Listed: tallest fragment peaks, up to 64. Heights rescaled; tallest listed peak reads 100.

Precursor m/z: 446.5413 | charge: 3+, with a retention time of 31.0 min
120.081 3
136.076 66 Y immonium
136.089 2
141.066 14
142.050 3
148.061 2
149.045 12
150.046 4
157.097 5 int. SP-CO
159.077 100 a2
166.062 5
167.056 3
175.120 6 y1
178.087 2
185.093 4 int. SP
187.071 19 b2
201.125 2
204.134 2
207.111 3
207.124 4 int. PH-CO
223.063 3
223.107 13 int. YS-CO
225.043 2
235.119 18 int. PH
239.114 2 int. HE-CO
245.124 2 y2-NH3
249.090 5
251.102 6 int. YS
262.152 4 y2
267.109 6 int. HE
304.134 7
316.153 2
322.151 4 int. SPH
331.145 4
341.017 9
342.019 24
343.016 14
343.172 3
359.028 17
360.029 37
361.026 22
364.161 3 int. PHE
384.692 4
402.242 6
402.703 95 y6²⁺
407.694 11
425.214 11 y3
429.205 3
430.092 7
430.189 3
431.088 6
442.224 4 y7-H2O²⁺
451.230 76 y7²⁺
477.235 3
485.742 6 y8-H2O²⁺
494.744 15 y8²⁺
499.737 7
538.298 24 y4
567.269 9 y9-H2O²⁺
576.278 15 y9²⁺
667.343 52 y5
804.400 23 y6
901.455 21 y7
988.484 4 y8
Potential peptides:
#1 DAYSPHEIYSR (very high, 99%)
Modifications: none; Chemical formula: C59H84N16O20; Precursor error: -2.0 ppm; Intensity explained: 71%; Cleavages seen: 9 of 10; Protein match: Beta-hexosaminidase (AO090005000639, Q2URY6); Location: 239-249; Neutral mass: 1336.602 Da; Order taken from the database: D1-A2

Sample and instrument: The study covers Lathyrus oleraceus and Aspergillus oryzae RIB40. The study asks how spore inoculum size affects solid-state fermentation of whole yellow pea by Aspergillus oryzae, grown for 7 days. Aqueous extracts of colonized peas from different inoculum sizes were compared by secretome proteomics, alongside enzyme assays, colonization, biomass loss and sporulation. Sample conditions: material: aqueous extract of colonized pea; time: 7 days; medium: whole yellow pea (solid-state fermentation). Proteins were cut into peptides with trypsin. The instrument used was Orbitrap Exploris 480.